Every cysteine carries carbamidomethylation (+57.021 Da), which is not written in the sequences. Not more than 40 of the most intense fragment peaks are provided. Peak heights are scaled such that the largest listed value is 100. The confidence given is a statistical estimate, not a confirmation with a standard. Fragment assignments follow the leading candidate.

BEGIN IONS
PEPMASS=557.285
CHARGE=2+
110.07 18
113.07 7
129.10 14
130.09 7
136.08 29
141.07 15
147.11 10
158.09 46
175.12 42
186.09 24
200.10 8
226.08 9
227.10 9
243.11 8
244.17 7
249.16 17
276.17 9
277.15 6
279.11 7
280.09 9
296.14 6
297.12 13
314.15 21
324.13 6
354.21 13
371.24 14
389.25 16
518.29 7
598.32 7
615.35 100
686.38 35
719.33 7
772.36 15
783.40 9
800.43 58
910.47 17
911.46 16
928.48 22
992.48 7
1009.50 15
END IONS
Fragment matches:
* 175.12 = y1+
* 276.17 = y2+
* 389.25 = y3+
* 518.29 = y4+
* 615.35 = y5+
* 686.38 = y6+
* 800.43 = y7+
* 928.48 = y8+
* 186.09 = b2+
* 314.15 = b3+
* 371.24 = y3-H2O+
* 598.32 = y5-NH3+
* 783.40 = y7-NH3+
* 910.47 = y8-H2O+
* 911.46 = y8-NH3+
* 296.14 = b3-H2O+
* 297.12 = b3-NH3+
* 158.09 = a2+
* 200.10 = internal AQ
* 227.10 = internal PE
* 243.11 = internal QN
Candidate sequences: {"NAQNAPELTR": "near certain"}
Molecular formula: C45H76N16O17
Theoretical neutral mass: 1112.5574 Da
Explained intensity: 69%
Protein: Integrator complex subunit 5 isoform X1 (LOC118262053, A0A9R0CTY4)
Location: 26-35
Neutral mass: 1112.555 Da
Residues whose order the peaks leave open: N1-A2

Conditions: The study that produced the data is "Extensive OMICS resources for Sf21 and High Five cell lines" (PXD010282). Organisms in this study: Spodoptera frugiperda and Trichoplusia ni. Conditions of this sample: strain: Sf21; material: cells; extract: tryptic peptides, high pH reversed-phase prefractionated; method: MaxQuant Andromeda peak list, HCD FTMS. The enzyme used for digestion was trypsin. Fragment peaks have been charge-reduced to 1+ wherever their charge could be determined.